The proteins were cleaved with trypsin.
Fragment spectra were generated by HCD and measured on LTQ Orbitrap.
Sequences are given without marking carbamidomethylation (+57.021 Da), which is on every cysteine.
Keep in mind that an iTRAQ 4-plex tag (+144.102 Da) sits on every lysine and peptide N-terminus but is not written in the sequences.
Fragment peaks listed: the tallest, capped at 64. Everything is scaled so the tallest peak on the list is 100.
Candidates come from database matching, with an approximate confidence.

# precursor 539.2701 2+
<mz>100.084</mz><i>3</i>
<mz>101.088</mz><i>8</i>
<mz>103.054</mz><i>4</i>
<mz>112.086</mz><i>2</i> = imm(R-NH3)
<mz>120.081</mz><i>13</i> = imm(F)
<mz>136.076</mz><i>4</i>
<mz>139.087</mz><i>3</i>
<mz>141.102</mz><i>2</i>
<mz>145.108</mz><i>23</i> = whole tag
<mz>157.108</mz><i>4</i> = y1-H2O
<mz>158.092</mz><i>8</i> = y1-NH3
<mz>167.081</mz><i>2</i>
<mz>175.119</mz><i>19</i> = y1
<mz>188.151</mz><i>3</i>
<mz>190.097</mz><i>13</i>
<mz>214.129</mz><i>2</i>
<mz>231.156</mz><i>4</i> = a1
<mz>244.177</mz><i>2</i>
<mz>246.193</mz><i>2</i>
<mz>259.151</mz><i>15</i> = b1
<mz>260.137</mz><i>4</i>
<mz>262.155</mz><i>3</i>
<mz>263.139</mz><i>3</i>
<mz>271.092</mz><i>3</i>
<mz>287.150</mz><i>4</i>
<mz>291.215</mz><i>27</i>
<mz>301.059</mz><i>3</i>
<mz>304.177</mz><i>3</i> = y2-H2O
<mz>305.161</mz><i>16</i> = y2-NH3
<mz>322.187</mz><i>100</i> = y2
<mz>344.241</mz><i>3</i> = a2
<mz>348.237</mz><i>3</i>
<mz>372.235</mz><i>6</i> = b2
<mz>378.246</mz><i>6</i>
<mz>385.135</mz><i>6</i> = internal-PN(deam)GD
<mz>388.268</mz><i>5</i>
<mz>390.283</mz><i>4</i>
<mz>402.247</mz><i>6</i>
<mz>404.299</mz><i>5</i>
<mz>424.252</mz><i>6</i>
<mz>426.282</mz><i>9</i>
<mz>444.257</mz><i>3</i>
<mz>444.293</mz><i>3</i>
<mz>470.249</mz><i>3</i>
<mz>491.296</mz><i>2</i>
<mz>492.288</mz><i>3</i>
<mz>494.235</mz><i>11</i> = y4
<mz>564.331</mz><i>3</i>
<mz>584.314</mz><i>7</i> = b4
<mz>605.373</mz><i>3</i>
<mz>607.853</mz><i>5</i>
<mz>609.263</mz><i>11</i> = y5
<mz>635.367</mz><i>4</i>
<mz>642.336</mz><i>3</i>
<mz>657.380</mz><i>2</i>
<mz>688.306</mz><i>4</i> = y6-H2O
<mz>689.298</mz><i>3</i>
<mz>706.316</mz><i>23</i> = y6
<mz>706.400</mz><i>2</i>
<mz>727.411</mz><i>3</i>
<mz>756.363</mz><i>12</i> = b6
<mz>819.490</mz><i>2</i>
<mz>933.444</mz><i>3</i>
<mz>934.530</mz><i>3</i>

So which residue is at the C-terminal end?
R (arginine).

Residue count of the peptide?
8 residues in total.

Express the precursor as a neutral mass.
1076.526 Da; that is (m/z − 1.00728) times 2.

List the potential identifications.
NLPN(deam)GDFR
ID confidence: 0.90
Could also be: nothing close

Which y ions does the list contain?
y1, y2, y4, y5 and y6.

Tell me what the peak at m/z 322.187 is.
You are looking at y2 at m/z 322.187, which corresponds to the last 2 residues (FR), charge 1+.